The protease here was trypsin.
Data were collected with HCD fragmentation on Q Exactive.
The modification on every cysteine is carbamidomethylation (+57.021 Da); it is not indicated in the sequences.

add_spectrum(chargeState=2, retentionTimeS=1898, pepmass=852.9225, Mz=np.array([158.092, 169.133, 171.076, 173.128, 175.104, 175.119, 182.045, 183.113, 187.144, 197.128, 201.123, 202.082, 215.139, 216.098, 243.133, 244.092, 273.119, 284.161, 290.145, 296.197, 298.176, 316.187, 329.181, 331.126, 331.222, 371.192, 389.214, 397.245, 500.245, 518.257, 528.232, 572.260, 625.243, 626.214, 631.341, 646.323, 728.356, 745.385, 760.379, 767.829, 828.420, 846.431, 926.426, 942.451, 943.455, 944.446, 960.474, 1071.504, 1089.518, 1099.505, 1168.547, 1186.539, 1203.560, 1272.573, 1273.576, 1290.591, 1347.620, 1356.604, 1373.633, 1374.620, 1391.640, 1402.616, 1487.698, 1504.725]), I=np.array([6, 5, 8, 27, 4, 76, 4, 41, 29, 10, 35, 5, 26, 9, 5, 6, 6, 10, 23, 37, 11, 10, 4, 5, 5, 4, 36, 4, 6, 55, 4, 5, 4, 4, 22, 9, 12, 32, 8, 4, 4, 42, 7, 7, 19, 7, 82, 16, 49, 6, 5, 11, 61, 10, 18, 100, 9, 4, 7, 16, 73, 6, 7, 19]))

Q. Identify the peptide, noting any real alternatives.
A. VTLTSNENTNIEVDR
Probability correct: 0.99
Other contenders: none close

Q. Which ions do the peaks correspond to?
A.
y1 +R: 175.119
y2 +D: 290.145
y3 +V: 389.214
y4 +E: 518.257
y5 +I: 631.341
y7 +TN: 846.431
y9 +EN: 1089.518
y10 +N: 1203.560
y11 +S: 1290.591
y12 +T: 1391.640
y13 +L: 1504.725
b2 +VT: 201.123
y1-NH3: 158.092
y2-NH3: 273.119
y4-H2O: 500.245
y7-H2O: 828.420
y9-H2O: 1071.504
y10-NH3: 1186.539
y11-H2O: 1272.573
y11-NH3: 1273.576
y12-H2O: 1373.633
y12-NH3: 1374.620
y13-NH3: 1487.698
b2-H2O: 183.113
b3-H2O: 296.197
b4-H2O: 397.245
b9-H2O: 942.451
a2: 173.128
internal TL-CO: 187.144
internal TL-H2O: 197.128
internal SN: 202.082
internal TL: 215.139
internal NT: 216.098
internal IE: 243.133
internal NE: 244.092
internal TLT-H2O: 298.176
internal TLT: 316.187
internal TNI: 329.181
internal SNE: 331.126

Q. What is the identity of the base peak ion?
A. m/z 1290.591 represents y11, namely the last 11 residues (SNENTNIEVDR), charge 1+.

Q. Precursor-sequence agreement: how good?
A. -1.3 ppm, based on a calculated m/z of 852.9236.

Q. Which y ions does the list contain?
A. y1, y2, y3, y4, y5, y7, y9, y10, y11, y12 and y13.

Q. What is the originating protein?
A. E3 ubiquitin ligase complex SCF subunit (MMYC01_207076, A0A175VVS4), residues 10 to 24.